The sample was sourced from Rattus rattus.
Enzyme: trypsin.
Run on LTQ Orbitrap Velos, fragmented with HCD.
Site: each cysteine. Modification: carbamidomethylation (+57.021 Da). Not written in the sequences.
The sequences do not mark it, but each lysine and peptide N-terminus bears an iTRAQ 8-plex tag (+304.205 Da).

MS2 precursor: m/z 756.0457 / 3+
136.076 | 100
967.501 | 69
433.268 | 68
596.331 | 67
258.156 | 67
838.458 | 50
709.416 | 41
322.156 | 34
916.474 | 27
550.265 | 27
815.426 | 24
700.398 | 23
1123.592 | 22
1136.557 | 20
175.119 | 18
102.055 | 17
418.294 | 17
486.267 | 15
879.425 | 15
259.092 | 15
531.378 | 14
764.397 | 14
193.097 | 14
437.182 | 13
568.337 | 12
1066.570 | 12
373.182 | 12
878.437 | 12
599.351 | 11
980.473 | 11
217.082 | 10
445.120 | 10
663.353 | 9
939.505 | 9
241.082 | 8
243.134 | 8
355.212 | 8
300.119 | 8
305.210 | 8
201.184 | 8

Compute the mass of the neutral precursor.
With 1.00728 as the proton mass, (m/z − 1.00728) × 3 = 2265.115 Da.

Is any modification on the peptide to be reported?
Yes, the peptide has oxidation on M15.

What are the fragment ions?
[(175.119, "y(1) +R"), (322.156, "y(2) +M[Oxidation]"), (437.182, "y(3) +D"), (550.265, "y(4) +L"), (663.353, "y(5) +I"), (764.397, "y(6) +T"), (879.425, "y(7) +D"), (980.473, "y(8) +T"), (433.268, "b(1) +Q"), (596.331, "b(2) +Y"), (709.416, "b(3) +L"), (838.458, "b(4) +E"), (967.501, "b(5) +E"), (1066.570, "b(6) +V"), (1123.592, "b(7) +G"), (258.156, "y(2)-CH4SO"), (373.182, "y(3)-CH4SO"), (486.267, "y(4)-CH4SO"), (599.351, "y(5)-CH4SO"), (700.398, "y(6)-CH4SO"), (815.426, "y(7)-CH4SO"), (916.474, "y(8)-CH4SO"), (1136.557, "y(10)-CH4SO"), (568.337, "a(2)"), (939.505, "a(5)"), (217.082, "int(TD)"), (241.082, "int(EE-H2O)"), (243.134, "int(LE)"), (259.092, "int(EE)"), (102.055, "imm E"), (136.076, "imm Y"), (305.210, "intact tag")]

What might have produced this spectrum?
{"QYLEEVGYTDTILDM[Oxidation]R": "almost certain"}

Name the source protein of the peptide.
Striatin 4 (Strn4, A0A8I6AK86, Rattus norvegicus), residues 179 to 194 (shared; other genes: 1).

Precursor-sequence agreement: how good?
m/z (calc) = 756.0453; error = +0.5 ppm.